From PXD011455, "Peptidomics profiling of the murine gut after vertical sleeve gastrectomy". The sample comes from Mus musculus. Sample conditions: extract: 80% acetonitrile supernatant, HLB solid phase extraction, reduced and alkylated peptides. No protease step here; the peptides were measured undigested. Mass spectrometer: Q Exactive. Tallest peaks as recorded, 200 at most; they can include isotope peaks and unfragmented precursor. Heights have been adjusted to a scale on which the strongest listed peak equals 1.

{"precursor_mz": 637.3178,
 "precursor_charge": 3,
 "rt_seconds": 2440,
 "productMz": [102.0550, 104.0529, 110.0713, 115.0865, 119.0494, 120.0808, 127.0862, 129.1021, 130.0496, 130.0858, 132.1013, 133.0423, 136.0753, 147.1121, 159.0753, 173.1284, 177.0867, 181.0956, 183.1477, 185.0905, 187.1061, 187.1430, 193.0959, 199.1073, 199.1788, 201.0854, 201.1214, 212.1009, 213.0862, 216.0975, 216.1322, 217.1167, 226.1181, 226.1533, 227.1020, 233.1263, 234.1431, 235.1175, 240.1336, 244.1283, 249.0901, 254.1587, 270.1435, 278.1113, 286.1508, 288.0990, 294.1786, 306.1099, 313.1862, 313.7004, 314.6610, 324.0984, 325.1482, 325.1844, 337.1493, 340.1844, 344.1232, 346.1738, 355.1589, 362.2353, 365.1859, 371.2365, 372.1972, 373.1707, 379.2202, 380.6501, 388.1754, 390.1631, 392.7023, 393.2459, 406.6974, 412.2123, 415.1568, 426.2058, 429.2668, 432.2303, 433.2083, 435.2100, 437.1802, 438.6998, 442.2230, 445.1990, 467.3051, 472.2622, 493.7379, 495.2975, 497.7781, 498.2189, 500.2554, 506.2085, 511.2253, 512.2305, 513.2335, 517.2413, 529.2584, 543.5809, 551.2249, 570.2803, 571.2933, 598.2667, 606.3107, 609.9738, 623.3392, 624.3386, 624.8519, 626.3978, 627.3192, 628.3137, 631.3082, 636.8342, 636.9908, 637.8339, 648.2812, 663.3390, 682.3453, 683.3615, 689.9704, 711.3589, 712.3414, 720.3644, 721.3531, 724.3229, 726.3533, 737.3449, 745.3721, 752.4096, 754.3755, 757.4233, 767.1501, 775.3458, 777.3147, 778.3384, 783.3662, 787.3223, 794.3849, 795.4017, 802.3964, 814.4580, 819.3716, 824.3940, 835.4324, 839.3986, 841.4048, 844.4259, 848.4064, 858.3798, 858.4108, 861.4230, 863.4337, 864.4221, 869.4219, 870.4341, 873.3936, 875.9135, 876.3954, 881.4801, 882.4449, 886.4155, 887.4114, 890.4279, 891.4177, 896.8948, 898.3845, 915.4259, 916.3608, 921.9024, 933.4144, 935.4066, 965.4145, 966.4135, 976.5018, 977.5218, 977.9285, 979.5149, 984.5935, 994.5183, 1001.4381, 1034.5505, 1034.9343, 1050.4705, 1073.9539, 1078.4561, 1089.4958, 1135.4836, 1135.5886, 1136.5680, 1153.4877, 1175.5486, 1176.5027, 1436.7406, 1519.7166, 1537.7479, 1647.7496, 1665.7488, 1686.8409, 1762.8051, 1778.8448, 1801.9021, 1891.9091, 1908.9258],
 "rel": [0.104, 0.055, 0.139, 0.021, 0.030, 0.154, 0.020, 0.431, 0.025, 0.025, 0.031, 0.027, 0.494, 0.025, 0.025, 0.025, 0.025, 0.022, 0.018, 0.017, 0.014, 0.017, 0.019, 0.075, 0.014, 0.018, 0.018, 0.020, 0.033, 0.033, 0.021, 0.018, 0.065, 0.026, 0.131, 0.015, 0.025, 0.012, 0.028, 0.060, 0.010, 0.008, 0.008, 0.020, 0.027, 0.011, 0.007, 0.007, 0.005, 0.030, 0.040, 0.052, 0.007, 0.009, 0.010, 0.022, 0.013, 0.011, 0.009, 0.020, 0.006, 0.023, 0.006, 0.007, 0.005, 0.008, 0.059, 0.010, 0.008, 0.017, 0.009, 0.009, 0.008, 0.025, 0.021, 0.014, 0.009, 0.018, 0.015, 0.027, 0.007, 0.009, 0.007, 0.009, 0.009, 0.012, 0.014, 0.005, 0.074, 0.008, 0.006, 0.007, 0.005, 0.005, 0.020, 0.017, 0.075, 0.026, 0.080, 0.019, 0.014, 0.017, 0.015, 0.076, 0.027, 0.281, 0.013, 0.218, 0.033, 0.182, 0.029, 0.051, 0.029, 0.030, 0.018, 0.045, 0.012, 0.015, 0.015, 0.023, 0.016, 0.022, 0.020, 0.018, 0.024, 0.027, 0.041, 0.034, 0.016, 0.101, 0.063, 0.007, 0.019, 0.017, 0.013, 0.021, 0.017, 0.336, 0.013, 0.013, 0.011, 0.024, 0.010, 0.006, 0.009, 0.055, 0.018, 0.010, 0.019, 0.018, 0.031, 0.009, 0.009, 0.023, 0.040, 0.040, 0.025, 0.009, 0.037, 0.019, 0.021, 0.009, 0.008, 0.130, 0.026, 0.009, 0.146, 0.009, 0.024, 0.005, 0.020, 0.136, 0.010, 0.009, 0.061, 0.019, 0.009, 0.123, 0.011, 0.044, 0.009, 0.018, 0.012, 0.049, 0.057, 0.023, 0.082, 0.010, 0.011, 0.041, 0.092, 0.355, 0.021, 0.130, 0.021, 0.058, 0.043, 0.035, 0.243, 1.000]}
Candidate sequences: {"RGASQAGM(+15.99)TGYGMPRQIL": "very strong, 99%"}
Modifications: oxidation on M8
Intensity explained: 33%
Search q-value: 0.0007
Species: Mus musculus
Order not fixed by the main ion series: R1-S4, P14-Q16
Marked peaks:
- immonium Y, 136.0753
- y7, 814.4580
- y5, 626.3978
- b7, 628.3137
- b10, 933.4144
- y8, 977.5218
- b16, 1665.7488
- y9, 1034.5505
- b8, 775.3458
- b12, 1153.4877
- b6, 571.2933
- b5, 500.2554
- b8^2+, 388.1754
- y10, 1135.5886
- b9-H2O, 858.3798
- immonium M, 104.0529
- b12-H2O, 1135.4836
- b17, 1778.8448
- b7^2+, 314.6610
- b9, 876.3954
- int(GAS), 216.0975
- precursor-H2O^3+, 631.3082
- y1, 132.1013
- b10-CH4SO, 869.4219
- y5^2+, 313.7004
- b6^2+, 286.1508
- b9^2+, 438.6998
- b16-H2O, 1647.7496
- int(GYG), 278.1113
- b11-H2O, 1078.4561
- b12-CH4SO, 1089.4958
- int(GM(+15.99)T-H2O), 288.0990
- a5, 472.2622
- a9, 848.4064
- int(GMPR), 442.2230
- int(GM(+15.99)T), 306.1099
- b4, 372.1972
- y6^2+, 379.2202